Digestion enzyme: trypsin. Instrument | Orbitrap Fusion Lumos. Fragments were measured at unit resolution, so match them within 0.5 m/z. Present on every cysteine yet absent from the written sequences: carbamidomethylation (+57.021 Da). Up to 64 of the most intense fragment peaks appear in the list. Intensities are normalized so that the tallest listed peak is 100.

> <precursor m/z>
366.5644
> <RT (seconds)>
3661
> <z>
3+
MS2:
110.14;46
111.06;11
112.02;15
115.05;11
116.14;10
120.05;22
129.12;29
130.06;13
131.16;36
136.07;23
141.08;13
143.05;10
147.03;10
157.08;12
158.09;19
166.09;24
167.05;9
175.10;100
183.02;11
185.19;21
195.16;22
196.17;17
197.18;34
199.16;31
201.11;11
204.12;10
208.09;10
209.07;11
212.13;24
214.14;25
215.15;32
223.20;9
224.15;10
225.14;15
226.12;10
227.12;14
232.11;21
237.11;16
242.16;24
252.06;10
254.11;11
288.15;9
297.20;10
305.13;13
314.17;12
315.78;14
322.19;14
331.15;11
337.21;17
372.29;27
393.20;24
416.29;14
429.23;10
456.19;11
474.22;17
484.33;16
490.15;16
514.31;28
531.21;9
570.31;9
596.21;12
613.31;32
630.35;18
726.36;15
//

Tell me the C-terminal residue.
The residue is arginine (R).

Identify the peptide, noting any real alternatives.
1. LQIIVAERR - very strong, 99%

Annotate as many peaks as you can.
{"175.10": "y1", "214.14": "a2", "224.15": "b2-H2O", "242.16": "b2", "315.78": "y5(2+)", "331.15": "y2", "337.21": "b3-H2O", "372.29": "y6(2+)", "531.21": "y4", "630.35": "y5"}